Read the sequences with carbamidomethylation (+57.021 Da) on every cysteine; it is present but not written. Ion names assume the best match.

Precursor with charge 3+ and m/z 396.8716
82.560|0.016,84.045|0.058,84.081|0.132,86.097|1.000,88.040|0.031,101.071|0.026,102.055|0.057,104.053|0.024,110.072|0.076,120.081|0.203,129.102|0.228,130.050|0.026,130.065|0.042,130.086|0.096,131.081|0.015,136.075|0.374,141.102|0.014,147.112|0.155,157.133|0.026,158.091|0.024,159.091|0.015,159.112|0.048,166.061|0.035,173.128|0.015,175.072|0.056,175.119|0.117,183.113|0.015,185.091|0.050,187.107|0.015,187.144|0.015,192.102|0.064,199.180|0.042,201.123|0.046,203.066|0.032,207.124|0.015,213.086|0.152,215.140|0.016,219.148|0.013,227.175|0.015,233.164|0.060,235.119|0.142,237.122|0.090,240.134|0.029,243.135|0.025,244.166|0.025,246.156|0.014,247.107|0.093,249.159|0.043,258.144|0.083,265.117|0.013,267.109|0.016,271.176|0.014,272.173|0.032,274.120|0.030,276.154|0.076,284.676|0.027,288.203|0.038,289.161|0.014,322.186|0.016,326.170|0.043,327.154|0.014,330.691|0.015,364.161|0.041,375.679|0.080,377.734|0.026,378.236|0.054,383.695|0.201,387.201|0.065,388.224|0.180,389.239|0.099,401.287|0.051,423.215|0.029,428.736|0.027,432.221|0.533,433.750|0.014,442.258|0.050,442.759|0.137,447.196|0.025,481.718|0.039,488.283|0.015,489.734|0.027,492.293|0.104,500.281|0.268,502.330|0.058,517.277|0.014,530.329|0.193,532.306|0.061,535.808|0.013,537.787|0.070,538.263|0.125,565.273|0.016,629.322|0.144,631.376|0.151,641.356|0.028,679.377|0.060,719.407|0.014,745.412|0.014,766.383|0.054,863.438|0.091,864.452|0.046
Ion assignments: 500.281 [y4], 629.322 [y5 +E], 766.383 [y6 +H], 383.695 [y6++], 863.438 [y7 +P], 432.221 [y7++], 489.734 [y8++ +D], 538.263 [y9++ +P], 326.170 [b3 +LPD], 423.215 [y7-H2O++], 364.161 [internal PHE], 447.196 [internal PDPH], 84.045 [E-H2O immonium], 86.097 [L/I immonium], 88.040 [D immonium], 102.055 [E immonium], 110.072 [H immonium]
First choice: LPDPHEPRDI
Probability: 99%
Modifications: none; Calculated mass: 1187.5935 Da; Precursor error: -0.4 ppm; Bond coverage: 6 of 9; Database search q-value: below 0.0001

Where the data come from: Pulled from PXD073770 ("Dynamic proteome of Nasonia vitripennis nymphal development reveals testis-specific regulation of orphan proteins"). The sample was sourced from Nasonia vitripennis. Digestion was done with trypsin. Instrument | Q Exactive HF.